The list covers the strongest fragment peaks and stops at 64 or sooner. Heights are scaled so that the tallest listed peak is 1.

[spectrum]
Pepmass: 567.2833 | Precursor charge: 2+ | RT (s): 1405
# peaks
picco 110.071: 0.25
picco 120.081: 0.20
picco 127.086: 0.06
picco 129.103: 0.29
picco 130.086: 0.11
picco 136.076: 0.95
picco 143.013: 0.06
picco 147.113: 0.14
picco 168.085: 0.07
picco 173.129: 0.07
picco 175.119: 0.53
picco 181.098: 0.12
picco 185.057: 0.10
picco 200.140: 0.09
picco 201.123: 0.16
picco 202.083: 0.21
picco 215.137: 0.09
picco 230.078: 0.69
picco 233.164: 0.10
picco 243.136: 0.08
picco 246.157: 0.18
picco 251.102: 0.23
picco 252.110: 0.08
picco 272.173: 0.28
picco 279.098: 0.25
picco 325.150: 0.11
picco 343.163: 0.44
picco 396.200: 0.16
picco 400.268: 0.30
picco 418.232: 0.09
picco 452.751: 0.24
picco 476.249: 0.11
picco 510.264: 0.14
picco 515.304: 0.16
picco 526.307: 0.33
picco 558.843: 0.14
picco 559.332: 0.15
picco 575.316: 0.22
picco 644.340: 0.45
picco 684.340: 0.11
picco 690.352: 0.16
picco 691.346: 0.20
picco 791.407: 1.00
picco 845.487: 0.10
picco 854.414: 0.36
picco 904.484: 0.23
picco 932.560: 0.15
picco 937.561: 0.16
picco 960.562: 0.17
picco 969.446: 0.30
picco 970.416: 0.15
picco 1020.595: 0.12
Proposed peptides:
#1 NDLFEDKPR, probability 0.99
Calculated monoisotopic mass: 1132.5513 Da | Precursor mass error: +0.7 ppm | Backbone bonds with an ion: 7 of 8 | Source protein: Hsc70Cb, isoform G (Hsp110, M9MSL3) | Protein positions: 186-194 | Measured neutral mass: 1132.552 Da | Order not fixed by the main ion series: E5-D6
Matched peaks: imm F = 120.08 | y1 = 175.12 | a2 = 202.08 | b2 = 230.08 | y2 = 272.17 | b3-18 = 325.15 | b3 = 343.16 | y3 = 400.27 | y7^2 = 452.75 | y8^2 = 510.26 | y5 = 644.34 | y6 = 791.41 | y7 = 904.48

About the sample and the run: The sample comes from Drosophila melanogaster. Recorded for this sample: strain: Schneider 2 (S2) cells; material: cultured cells; medium: Sf-900II serum-free medium. Enzymatic digestion was performed using trypsin.